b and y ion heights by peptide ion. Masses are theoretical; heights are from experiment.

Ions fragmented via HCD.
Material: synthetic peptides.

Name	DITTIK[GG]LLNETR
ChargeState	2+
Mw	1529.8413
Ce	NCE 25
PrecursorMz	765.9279
175.119  18.0 y1
229.118  17.0 b2
276.167  19.0 y2
330.166  10.0 b3
405.209  20.0 y3
431.214  18.0 b4
494.283  10.0 y7^2+
519.252  44.0 y4
544.298  22.0 b5
550.825  20.0 y8^2+
601.349  41.0 y9^2+
632.336  37.0 y5
651.872  62.0 y10^2+
708.414  28.0 y11^2+
745.420  90.0 y6
899.520  7.0 b7
987.558  100.0 y7
1012.604  11.0 b8
1100.642  29.0 y8
1201.690  27.0 y9
1302.738  19.0 y10
1356.737  7.0 b11
END

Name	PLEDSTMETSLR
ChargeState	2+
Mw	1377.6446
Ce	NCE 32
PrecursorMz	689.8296
175.119  14.0 y1
211.144  44.0 b2
288.203  2.0 y2
340.187  15.0 b3
375.235  4.0 y3
455.214  18.0 b4
476.283  14.0 y4
542.246  3.0 b5
605.325  11.0 y5
641.303  2.0 y11^2+
643.293  2.0 b6
736.366  18.0 y6
774.334  2.0 b7
837.413  20.0 y7
924.445  42.0 y8
1004.424  2.0 b9
1039.472  52.0 y9
1168.515  100.0 y10
1281.599  37.0 y11
END

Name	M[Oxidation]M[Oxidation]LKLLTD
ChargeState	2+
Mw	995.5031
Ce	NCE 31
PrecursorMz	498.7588
134.045  40.0 y1
235.092  100.0 y2
295.078  39.0 b2
408.162  15.0 b3
536.257  12.0 b4
589.356  20.0 y5
649.341  36.0 b5
702.440  23.0 y6
762.425  23.0 b6
849.475  6.0 y7
END

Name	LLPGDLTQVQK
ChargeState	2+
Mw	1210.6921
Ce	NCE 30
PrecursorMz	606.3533
147.113  4.0 y1
227.175  5.0 b2
275.171  2.0 y2
374.240  2.0 y3
493.269  100.0 y9^2+
502.298  2.0 y4
549.811  2.0 y10^2+
603.346  5.0 y5
716.430  3.0 y6
831.457  5.0 y7
888.479  10.0 y8
985.531  26.0 y9
END

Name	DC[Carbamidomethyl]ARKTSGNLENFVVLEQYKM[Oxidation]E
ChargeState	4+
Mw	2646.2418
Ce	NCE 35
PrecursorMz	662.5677
148.060  56.0 y1
212.099  3.0 y3^2+
252.105  1.0 b4^2+
276.065  15.0 b2
295.096  43.0 y2
347.102  4.0 b3
357.660  2.0 y5^2+
411.528  2.0 b11^3+
422.181  3.0 y6^2+
423.191  45.0 y3
438.703  1.0 b8^2+
449.542  4.0 b12^3+
478.723  5.0 y7^2+
495.725  6.0 b9^2+
498.565  4.0 b13^3+
503.203  10.0 b4
528.258  4.0 y8^2+
552.267  14.0 b10^2+
586.254  36.0 y4
616.788  30.0 b11^2+
631.298  4.0 b5
645.319  4.0 b17^3+
673.810  100.0 b12^2+
714.313  16.0 y5
732.346  5.0 b6
747.344  73.0 b13^2+
796.878  35.0 b14^2+
829.411  2.0 y13^2+
843.355  18.0 y6
846.412  16.0 b15^2+
956.439  15.0 y7
958.459  3.0 y16^2+
990.442  4.0 b9
1055.508  12.0 y8
1103.526  3.0 b10
1232.569  2.0 b11
END

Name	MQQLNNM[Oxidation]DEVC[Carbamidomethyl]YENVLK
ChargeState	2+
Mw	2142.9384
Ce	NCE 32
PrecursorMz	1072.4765
147.113  17.0 y1
260.106  96.0 b2
260.197  32.0 y2
359.265  13.0 y3
388.165  100.0 b3
473.308  35.0 y4
501.249  19.0 b4
602.351  25.0 y5
615.292  3.0 b5
925.445  60.0 y7
1024.513  25.0 y8
1153.556  18.0 y9
1268.583  27.0 y10
1415.618  6.0 y11
1529.661  13.0 y12
1643.704  10.0 y13
END

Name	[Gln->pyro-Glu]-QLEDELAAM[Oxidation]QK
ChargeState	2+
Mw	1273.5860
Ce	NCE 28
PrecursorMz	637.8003
147.113  8.0 y1
225.123  16.0 b2
275.171  11.0 y2
339.186  1.0 y6^2+
354.166  13.0 b3
422.207  36.0 y3
469.193  42.0 b4
493.244  62.0 y4
525.742  1.0 y9^2+
564.281  100.0 y5
598.235  47.0 b5
677.365  53.0 y6
711.320  15.0 b6
782.357  8.0 b7
806.408  13.0 y7
853.394  2.0 b8
921.435  17.0 y8
END

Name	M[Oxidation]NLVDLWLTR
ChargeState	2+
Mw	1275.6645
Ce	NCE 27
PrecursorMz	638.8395
175.119  6.0 y1
262.086  55.0 b2
276.167  13.0 y2
375.170  69.0 b3
389.251  20.0 y3
474.238  12.0 b4
575.330  29.0 y4
589.265  6.0 b5
688.414  25.0 y5
702.349  3.0 b6
803.441  92.0 y6
888.428  3.0 b7
902.509  100.0 y7
1001.512  10.0 b8
1015.594  34.0 y8
1129.636  8.0 y9
END

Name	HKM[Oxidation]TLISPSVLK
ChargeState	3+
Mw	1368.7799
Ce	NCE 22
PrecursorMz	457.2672
147.113  8.0 y1
257.626  2.0 b4^2+
260.197  3.0 y2
272.179  15.0 y5^2+
314.168  50.0 b5^2+
315.695  19.0 y6^2+
370.710  39.0 b6^2+
372.237  7.0 y7^2+
413.197  3.0 b3
414.226  14.0 b7^2+
446.297  3.0 y4
506.268  2.0 b9^2+
514.244  4.0 b4
543.350  50.0 y5
555.802  9.0 b10^2+
612.344  7.0 b11^2+
616.868  2.0 y11^2+
627.328  19.0 b5
630.382  100.0 y6
740.412  9.0 b6
743.466  77.0 y7
827.444  4.0 b7
END

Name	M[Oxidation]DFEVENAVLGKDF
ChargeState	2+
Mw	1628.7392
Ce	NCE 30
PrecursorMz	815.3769
166.086  6.0 y1
263.070  98.0 b2
281.113  9.0 y2
409.208  30.0 y3
410.138  87.0 b3
466.230  100.0 y4
539.181  53.0 b4
579.314  85.0 y5
638.249  18.0 b5
678.382  21.0 y6
749.419  22.0 y7
767.292  8.0 b6
863.462  22.0 y8
952.372  23.0 b8
992.505  42.0 y9
1051.440  9.0 b9
1091.573  30.0 y10
1220.616  25.0 y11
1367.684  20.0 y12
1482.711  9.0 y13
END